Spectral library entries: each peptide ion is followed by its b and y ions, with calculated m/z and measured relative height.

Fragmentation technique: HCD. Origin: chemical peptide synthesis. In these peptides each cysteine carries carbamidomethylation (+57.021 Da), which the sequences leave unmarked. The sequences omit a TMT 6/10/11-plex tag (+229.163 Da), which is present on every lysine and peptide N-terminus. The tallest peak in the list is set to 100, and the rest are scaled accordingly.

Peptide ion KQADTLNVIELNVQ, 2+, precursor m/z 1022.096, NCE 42
147.076 6 y1
246.145 3 y2
587.428 6 b1
615.366 100 b7(2+)
664.901 24 b8(2+)
715.487 3 b2
721.443 4 b9(2+)
785.964 3 b10(2+)
901.551 10 b4
1002.598 4 b5
1115.682 3 b6
1229.725 9 b7
1328.794 2 b8

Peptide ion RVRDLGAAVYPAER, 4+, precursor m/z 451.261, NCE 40
175.119 39 y1
236.629 21 y4(2+)
252.827 4 b4(3+)
304.162 8 y2
309.529 3 b6(3+)
321.224 5 b3(2+)
333.208 4 b7(3+)
356.887 3 b8(3+)
375.199 34 y3
378.738 15 b4(2+)
386.271 2 b1
435.280 2 b5(2+)
463.790 16 b6(2+)
472.251 100 y4
499.309 52 b7(2+)
534.827 57 b8(2+)
584.362 7 b9(2+)
635.315 9 y5
997.610 1 b7
1068.648 2 b8

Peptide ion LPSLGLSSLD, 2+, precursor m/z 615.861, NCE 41
247.129 6 y2
343.254 36 b1
527.339 26 b3
640.423 20 b4
697.445 100 b5
810.529 11 b6
897.561 8 b7
984.593 3 b8

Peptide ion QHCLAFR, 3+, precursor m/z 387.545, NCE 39
120.081 21 imm. F
175.119 47 y1
248.147 16 b2(2+)
322.187 14 y2
328.163 10 b3(2+)
358.229 100 b1
384.705 2 b4(2+)
393.224 51 y3
402.203 2 y6(2+)
495.288 37 b2
506.309 36 y4
655.318 2 b3
666.339 21 y5
803.398 1 y6

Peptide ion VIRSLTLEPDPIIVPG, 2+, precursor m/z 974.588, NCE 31
173.092 42 y2
272.160 11 y3
329.239 1 b1
571.361 11 b8(2+)
619.887 2 b9(2+)
677.401 97 b10(2+)
725.927 31 b11(2+)
782.469 100 b12(2+)
839.011 91 b13(2+)
888.545 35 b14(2+)
1012.672 2 b7
1141.714 9 b8
1353.794 13 b10
1563.931 3 b12
1677.015 3 b13
1776.083 3 b14